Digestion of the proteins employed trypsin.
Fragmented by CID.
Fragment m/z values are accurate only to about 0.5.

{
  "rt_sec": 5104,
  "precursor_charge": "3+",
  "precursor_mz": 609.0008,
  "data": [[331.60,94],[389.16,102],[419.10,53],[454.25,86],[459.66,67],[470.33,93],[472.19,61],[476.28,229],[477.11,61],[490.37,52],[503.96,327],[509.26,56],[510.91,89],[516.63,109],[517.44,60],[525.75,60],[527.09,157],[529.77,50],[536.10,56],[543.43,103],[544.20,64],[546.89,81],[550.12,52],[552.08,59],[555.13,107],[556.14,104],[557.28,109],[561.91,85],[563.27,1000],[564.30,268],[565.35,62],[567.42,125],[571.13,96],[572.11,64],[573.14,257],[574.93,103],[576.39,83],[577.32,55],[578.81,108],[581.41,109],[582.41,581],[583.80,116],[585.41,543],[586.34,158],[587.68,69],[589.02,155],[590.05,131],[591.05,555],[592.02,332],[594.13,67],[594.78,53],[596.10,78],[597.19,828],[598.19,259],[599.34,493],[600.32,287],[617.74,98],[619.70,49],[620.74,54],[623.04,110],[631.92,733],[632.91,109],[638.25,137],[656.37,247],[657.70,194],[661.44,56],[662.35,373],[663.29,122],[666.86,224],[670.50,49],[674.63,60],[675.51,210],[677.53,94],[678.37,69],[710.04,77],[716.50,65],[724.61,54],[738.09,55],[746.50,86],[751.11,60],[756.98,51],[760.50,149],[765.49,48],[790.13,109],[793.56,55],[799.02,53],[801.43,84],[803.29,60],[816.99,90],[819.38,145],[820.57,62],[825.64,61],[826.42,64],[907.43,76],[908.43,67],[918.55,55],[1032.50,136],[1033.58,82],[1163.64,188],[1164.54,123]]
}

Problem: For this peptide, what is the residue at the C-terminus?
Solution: Residue: arginine (R).

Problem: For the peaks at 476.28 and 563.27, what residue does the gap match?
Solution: Gap: 86.99 | Match: serine (S) | Residue mass: 87.03

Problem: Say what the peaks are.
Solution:
  563.27 y5
  631.92 b12²⁺
  582.41 b11²⁺
  585.41 y10²⁺ or b6
  662.35 y6
  503.96 y9²⁺
  564.30 y5 13C
  656.37 b7
  476.28 y4
  675.51 b13²⁺
  1163.64 b11
  760.50 b15-H2O²⁺
  1032.50 b10
  1164.54 b11 13C
  663.29 y6 13C
  389.16 y3
  677.53 y12²⁺
  816.99 b16-H2O²⁺
  454.25 y8²⁺ or b5-H2O
  801.43 b8-H2O
  1033.58 b10 13C
  907.43 y8
  472.19 b5
  477.11 y4 13C
  918.55 b9
  620.74 y11²⁺

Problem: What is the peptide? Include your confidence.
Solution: IGTTVLAYVNMVSSTLR [very high, 99%]

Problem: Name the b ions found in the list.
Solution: b5, b7, b9, b10, b11, b12 and b13.

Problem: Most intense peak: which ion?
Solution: The ion y5 gives the peak at m/z 563.27; it corresponds to the last 5 residues (SSTLR), charge 1+.

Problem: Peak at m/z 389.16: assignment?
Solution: m/z 389.16 = y3; the last 3 residues (TLR), charge 1+.